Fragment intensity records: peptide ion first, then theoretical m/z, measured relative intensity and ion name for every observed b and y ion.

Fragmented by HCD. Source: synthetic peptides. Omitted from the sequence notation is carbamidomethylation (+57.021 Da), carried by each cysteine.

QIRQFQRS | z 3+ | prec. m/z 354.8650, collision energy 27
665.337 (I=15) <y5>,
537.278 (I=38) <y4>,
467.764 (I=47) <y7 2+>,
411.222 (I=59) <y6 2+>,
398.251 (I=28) <b3>,
390.210 (I=100) <y3>,
262.151 (I=22) <y2>

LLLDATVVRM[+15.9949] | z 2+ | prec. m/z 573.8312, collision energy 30
1033.571 (I=6) <y9>,
981.609 (I=2) <b9>,
920.487 (I=91) <y8>,
807.403 (I=74) <y7>,
692.376 (I=38) <y6>,
627.371 (I=2) <b6>,
621.339 (I=35) <y5>,
526.324 (I=1) <b5>,
520.291 (I=18) <y4>,
517.289 (I=2) <y9 2+>,
460.747 (I=4) <y8 2+>,
455.286 (I=7) <b4>,
421.223 (I=17) <y3>,
404.205 (I=2) <y7 2+>,
340.259 (I=6) <b3>,
322.154 (I=11) <y2>,
227.175 (I=100) <b2>,
166.053 (I=3) <y1>

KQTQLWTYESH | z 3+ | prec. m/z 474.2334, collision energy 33
822.342 (I=5) <y6>,
785.430 (I=3) <b6>,
646.799 (I=1) <y10 2+>,
636.262 (I=40) <y5>,
599.351 (I=29) <b5>,
535.215 (I=28) <y4>,
486.267 (I=19) <b4>,
393.219 (I=2) <b6 2+>,
372.151 (I=26) <y3>,
358.208 (I=5) <b3>,
318.635 (I=3) <y5 2+>,
268.111 (I=4) <y4 2+>,
257.161 (I=10) <b2>,
243.637 (I=3) <b4 2+>,
243.109 (I=68) <y2>,
156.077 (I=100) <y1>

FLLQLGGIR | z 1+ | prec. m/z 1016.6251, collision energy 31
842.513 (I=16) <b8>,
729.429 (I=20) <b7>,
615.386 (I=37) <b5>,
515.330 (I=20) <y5>,
502.302 (I=71) <b4>,
374.244 (I=35) <b3>,
261.160 (I=67) <b2>,
175.119 (I=100) <y1>

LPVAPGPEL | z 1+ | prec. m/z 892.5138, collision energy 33
779.430 (I=2) <y8>,
761.419 (I=1) <b8>,
583.309 (I=19) <y6>,
535.324 (I=3) <b6>,
512.271 (I=100) <y5>,
478.302 (I=1) <b5>,
415.219 (I=15) <y4>,
381.250 (I=10) <b4>,
358.197 (I=31) <y3>,
310.213 (I=6) <b3>,
261.145 (I=1) <y2>,
211.144 (I=6) <b2>

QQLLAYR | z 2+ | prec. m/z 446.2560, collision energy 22
763.446 (I=3) <y6>,
635.388 (I=57) <y5>,
522.303 (I=61) <y4>,
409.219 (I=100) <y3>,
370.208 (I=4) <b3>,
338.182 (I=34) <y2>,
318.197 (I=9) <y5 2+>,
261.655 (I=2) <y4 2+>,
257.124 (I=11) <b2>,
175.119 (I=8) <y1>

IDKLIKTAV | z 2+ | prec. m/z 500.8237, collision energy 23
887.556 (I=15) <y8>,
883.561 (I=7) <b8>,
812.524 (I=8) <b7>,
772.529 (I=24) <y7>,
711.476 (I=10) <b6>,
644.434 (I=45) <y6>,
583.381 (I=31) <b5>,
531.350 (I=47) <y5>,
470.297 (I=32) <b4>,
444.282 (I=53) <y8 2+>,
442.284 (I=39) <b8 2+>,
418.266 (I=31) <y4>,
406.766 (I=5) <b7 2+>,
386.768 (I=100) <y7 2+>,
357.213 (I=18) <b3>,
290.171 (I=8) <y3>,
229.118 (I=19) <b2>,
189.123 (I=12) <y2>,
118.086 (I=7) <y1>

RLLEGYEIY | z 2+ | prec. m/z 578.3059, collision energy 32
974.531 (I=19) <b8>,
861.446 (I=100) <b7>,
732.404 (I=18) <b6>,
569.341 (I=13) <b5>,
512.319 (I=5) <b4>,
383.277 (I=2) <b3>,
295.165 (I=6) <y2>,
182.081 (I=24) <y1>

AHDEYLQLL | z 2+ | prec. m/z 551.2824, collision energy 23
970.463 (I=20) <b8>,
857.379 (I=100) <b7>,
729.320 (I=28) <b6>,
616.236 (I=16) <b5>,
485.735 (I=16) <b8 2+>,
453.173 (I=2) <b4>,
429.193 (I=33) <b7 2+>,
373.245 (I=4) <y3>,
365.164 (I=13) <b6 2+>,
245.186 (I=38) <y2>,
132.102 (I=13) <y1>

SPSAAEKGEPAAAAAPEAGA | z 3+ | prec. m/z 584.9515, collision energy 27
1309.638 (I=24) <b15>,
1238.601 (I=8) <b14>,
1167.564 (I=3) <b13>,
1096.527 (I=4) <b12>,
1025.490 (I=3) <y12>,
896.447 (I=4) <y11>,
857.400 (I=12) <b9>,
803.889 (I=2) <b18 2+>,
768.370 (I=18) <b17 2+>,
728.357 (I=2) <y9>,
703.849 (I=2) <b16 2+>,
671.336 (I=3) <b7>,
655.323 (I=85) <b15 2+>,
619.804 (I=100) <b14 2+>,
605.807 (I=6) <y14 2+>,
584.286 (I=58) <b13 2+>,
548.767 (I=21) <b12 2+>,
543.241 (I=6) <b6>,
515.246 (I=5) <y6>,
513.249 (I=7) <b11 2+>,
477.730 (I=2) <b10 2+>,
444.209 (I=19) <y5>,
414.198 (I=6) <b5>,
343.161 (I=4) <b4>,
272.124 (I=3) <b3>,
218.114 (I=20) <y3>,
185.092 (I=5) <b2>,
147.076 (I=52) <y2>

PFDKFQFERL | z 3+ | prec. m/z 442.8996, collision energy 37
1082.563 (I=8) <y8>,
967.536 (I=14) <y7>,
839.441 (I=100) <y6>,
692.373 (I=67) <y5>,
615.319 (I=4) <y9 2+>,
564.314 (I=70) <y4>,
541.785 (I=6) <y8 2+>,
520.248 (I=8) <b8 2+>,
488.250 (I=4) <b4>,
484.272 (I=15) <y7 2+>,
417.246 (I=21) <y3>,
360.155 (I=19) <b3>,
288.203 (I=25) <y2>,
245.128 (I=11) <b2>,
132.102 (I=8) <y1>

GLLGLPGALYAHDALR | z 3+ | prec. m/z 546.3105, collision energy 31
1183.622 (I=5) <y11>,
1086.569 (I=5) <y10>,
1029.548 (I=2) <y9>,
958.510 (I=6) <y8>,
845.426 (I=18) <y7>,
733.909 (I=3) <y14 2+>,
682.363 (I=15) <y6>,
677.367 (I=6) <y13 2+>,
648.857 (I=4) <y12 2+>,
611.326 (I=8) <y5>,
592.315 (I=100) <y11 2+>,
543.788 (I=8) <y10 2+>,
515.277 (I=5) <y9 2+>,
479.759 (I=3) <y8 2+>,
474.267 (I=6) <y4>,
454.302 (I=2) <b5>,
423.217 (I=2) <y7 2+>,
359.240 (I=4) <y3>,
341.218 (I=8) <b4>,
306.167 (I=1) <y5 2+>,
284.197 (I=4) <b3>,
175.119 (I=2) <y1>,
171.113 (I=9) <b2>

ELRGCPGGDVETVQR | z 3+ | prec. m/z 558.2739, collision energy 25
1170.521 (I=1) <b11>,
1057.527 (I=1) <y10>,
1041.478 (I=8) <b10>,
960.474 (I=5) <y9>,
942.410 (I=45) <b9>,
903.453 (I=14) <y8>,
846.432 (I=11) <y7>,
827.383 (I=9) <b8>,
770.361 (I=8) <b7>,
731.405 (I=21) <y6>,
715.844 (I=3) <y13 2+>,
636.288 (I=3) <b12 2+>,
632.336 (I=100) <y5>,
616.287 (I=33) <b5>,
585.764 (I=8) <b11 2+>,
529.267 (I=19) <y10 2+>,
521.243 (I=19) <b10 2+>,
503.294 (I=58) <y4>,
471.709 (I=45) <b9 2+>,
414.195 (I=11) <b8 2+>,
402.246 (I=15) <y3>,
399.235 (I=2) <b3>,
385.684 (I=14) <b7 2+>,
366.206 (I=7) <y6 2+>,
357.174 (I=3) <b6 2+>,
316.672 (I=2) <y5 2+>,
308.647 (I=2) <b5 2+>,
303.178 (I=11) <y2>,
252.150 (I=3) <y4 2+>,
175.119 (I=8) <y1>

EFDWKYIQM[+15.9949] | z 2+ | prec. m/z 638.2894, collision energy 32
1110.526 (I=3) <b8>,
999.460 (I=16) <y7>,
982.467 (I=9) <b7>,
884.433 (I=13) <y6>,
869.383 (I=12) <b6>,
698.354 (I=27) <y5>,
578.225 (I=4) <b4>,
570.259 (I=9) <y4>,
407.196 (I=7) <y3>,
392.145 (I=9) <b3>,
294.112 (I=26) <y2>,
277.118 (I=6) <b2>,
166.053 (I=100) <y1>